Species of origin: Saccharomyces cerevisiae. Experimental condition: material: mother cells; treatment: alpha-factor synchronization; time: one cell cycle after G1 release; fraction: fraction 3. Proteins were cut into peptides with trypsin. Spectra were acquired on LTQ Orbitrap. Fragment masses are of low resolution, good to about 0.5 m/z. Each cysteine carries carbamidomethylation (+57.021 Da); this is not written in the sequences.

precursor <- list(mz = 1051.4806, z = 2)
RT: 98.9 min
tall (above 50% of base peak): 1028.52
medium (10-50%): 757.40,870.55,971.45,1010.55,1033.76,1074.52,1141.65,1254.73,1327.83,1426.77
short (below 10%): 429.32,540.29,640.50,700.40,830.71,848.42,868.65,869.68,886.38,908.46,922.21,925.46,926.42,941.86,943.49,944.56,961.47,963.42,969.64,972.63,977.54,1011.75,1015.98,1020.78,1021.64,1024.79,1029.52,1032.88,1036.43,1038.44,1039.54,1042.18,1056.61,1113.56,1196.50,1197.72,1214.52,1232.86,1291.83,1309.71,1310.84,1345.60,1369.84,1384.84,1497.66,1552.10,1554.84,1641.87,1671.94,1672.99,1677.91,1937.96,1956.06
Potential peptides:
- ASTSNSGAGDLIGTLGCDMFK	0.99
Error: +0.5 ppm; Backbone bonds with an ion: 15 of 20; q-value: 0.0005; From protein: Anthranilate phosphoribosyltransferase (TRP4, P07285); Position in protein: 143-163; Protein's organism: Saccharomyces cerevisiae; Order taken from the database: A1-N5, M19-F20
Fragment ions: {"540.29": "y4", "700.40": "y5", "757.40": "y6", "848.42": "b10", "870.55": "y7", "943.49": "b11-H2O", "961.47": "b11", "971.45": "y8", "1010.55": "y9-H2O", "1011.75": "y9-H2O isotope", "1028.52": "y9", "1029.52": "y9 isotope", "1056.61": "b12-H2O", "1074.52": "b12", "1113.56": "b13-H2O", "1141.65": "y10", "1214.52": "b14-H2O", "1232.86": "b14", "1254.73": "y11", "1327.83": "b15-H2O", "1369.84": "y12", "1384.84": "b16-H2O", "1426.77": "y13", "1497.66": "y14", "1554.84": "y15", "1641.87": "y16", "1677.91": "b18", "1937.96": "b20-H2O", "1956.06": "b20"}